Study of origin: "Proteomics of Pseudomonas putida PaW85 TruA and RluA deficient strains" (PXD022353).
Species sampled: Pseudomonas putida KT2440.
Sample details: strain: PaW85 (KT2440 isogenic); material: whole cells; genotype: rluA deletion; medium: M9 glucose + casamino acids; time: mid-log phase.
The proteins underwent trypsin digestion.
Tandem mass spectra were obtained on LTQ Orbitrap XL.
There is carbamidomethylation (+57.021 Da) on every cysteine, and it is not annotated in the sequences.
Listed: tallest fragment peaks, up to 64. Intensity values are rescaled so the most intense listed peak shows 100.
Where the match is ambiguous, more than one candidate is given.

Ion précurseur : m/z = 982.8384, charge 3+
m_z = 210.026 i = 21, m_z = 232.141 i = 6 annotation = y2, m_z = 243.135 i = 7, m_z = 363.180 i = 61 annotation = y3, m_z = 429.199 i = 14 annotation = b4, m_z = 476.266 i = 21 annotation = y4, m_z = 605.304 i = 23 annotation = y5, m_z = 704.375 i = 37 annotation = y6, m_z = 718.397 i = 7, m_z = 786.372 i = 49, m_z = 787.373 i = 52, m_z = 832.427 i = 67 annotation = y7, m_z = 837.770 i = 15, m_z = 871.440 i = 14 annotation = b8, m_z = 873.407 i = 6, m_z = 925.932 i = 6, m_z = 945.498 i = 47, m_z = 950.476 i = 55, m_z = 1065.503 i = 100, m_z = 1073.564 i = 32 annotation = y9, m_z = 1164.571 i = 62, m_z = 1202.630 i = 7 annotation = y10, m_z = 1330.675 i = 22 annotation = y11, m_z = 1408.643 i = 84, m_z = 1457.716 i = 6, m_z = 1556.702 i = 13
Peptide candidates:
#1 GELEITDLNNLYLQQEQLQVEIMGR, probability 0.90
Modified residues: none
Chemical formula: C127H208N34O44S
Error: +4.4 ppm
Intensity explained: 36%
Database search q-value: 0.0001
Source protein: Glucose-1-phosphate thymidylyltransferase (BGP84_25615, A0A2S3WXV4)
Protein's organism: Pseudomonas putida
Neutral mass: 2945.493 Da